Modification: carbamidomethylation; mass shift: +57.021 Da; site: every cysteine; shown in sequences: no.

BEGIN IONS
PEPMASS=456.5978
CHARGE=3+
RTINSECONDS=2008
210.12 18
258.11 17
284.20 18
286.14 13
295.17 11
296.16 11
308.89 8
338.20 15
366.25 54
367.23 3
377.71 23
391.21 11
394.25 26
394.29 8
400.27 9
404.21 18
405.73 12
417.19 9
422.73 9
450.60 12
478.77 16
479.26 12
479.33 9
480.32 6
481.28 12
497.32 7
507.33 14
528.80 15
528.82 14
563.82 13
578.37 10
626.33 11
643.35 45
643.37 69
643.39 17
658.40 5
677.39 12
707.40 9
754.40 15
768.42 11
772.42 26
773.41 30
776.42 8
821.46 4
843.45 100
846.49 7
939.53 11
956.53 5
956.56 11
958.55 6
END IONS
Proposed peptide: QIAVIAEGWKPR
Match confidence: 99%
Could also be: none close
Modifications: none | Theoretical neutral mass: 1366.7721 Da | Explained intensity: 51% | Backbone bonds with an ion: 6 of 11 | From protein: TetR family transcriptional regulator (CCNA_00770, A0A0H3C5I9) | Location: 191-202
Labelled peaks: 258.11 internal-AEG, 284.20 internal-IAV, 295.17 b3-H2O, 296.16 b3-NH3, 377.71 y6-H2O^2+, 394.25 b4-H2O, 400.27 y3, 450.60 p-H2O^3+, 478.77 y8^2+, 507.33 b5-H2O, 563.82 y10^2+, 578.37 b6-H2O, 626.33 y5-NH3, 643.37 y5, 707.40 b7-H2O, 754.40 y6-H2O, 772.42 y6, 843.45 y7, 939.53 y8-NH3, 956.53 y8

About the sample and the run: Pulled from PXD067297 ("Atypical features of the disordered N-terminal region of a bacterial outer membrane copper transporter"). The sample was prepared from Caulobacter vibrioides NA1000. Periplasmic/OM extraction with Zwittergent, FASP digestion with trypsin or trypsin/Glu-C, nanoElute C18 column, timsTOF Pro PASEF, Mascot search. The digest was prepared with trypsin. Acquisition instrument: timsTOF Pro.